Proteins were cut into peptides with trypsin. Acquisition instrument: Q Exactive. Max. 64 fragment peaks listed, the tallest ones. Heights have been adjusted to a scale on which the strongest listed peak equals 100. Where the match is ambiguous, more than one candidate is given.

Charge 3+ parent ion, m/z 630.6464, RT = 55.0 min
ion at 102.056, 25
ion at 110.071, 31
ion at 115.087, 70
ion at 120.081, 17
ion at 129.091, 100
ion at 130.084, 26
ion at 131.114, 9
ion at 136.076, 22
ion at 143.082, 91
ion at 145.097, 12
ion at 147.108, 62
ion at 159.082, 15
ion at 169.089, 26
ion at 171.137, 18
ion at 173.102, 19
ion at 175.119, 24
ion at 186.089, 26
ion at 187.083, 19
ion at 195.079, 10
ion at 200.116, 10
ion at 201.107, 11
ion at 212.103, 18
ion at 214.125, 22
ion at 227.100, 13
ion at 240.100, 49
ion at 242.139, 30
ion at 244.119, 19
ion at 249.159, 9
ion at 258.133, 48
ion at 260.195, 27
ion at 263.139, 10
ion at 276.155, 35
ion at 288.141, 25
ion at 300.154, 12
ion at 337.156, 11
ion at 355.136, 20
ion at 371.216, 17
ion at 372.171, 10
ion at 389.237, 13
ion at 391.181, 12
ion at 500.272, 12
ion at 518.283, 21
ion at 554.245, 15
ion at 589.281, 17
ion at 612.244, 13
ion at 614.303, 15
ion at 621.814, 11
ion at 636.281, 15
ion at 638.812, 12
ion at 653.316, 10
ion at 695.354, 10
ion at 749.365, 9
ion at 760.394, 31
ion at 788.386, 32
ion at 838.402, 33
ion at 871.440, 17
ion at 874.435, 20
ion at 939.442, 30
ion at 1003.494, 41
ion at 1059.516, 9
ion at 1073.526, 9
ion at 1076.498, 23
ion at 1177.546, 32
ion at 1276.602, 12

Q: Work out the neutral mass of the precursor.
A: 1888.917 Da. Working: subtract the proton mass 1.00728 from the m/z, then multiply by 3.

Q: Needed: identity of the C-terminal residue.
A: Lysine, symbol K.

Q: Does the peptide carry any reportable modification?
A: No, none.

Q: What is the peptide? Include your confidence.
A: AAATGELVTHTGQVYDEK
Confidence: confident

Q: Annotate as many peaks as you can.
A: imm(E) at 102.056, imm(H) at 110.071, a2 at 115.087, y1-NH3 at 130.084, imm(Y) at 136.076, b2 at 143.082, y2 at 276.155, internal GEL at 300.154, y3 at 391.181, y4 at 554.245, y10++ at 589.281, b7 at 614.303, y5-NH3 at 636.281, y11++ at 638.812, y5 at 653.316, y12++ at 695.354, y14++ at 788.386, y7 at 838.402, y16++ at 874.435, y8 at 939.442, y9 at 1076.498, y10 at 1177.546, y11 at 1276.602

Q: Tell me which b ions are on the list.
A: b2 and b7.

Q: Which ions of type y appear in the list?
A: y2, y3, y4, y5, y7, y8, y9, y10, y11, y12, y14 and y16.

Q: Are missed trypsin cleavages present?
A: Missed cleavages: none.

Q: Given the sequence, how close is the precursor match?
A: The theoretical value, m/z 630.6462, yields a relative error of +0.4 ppm.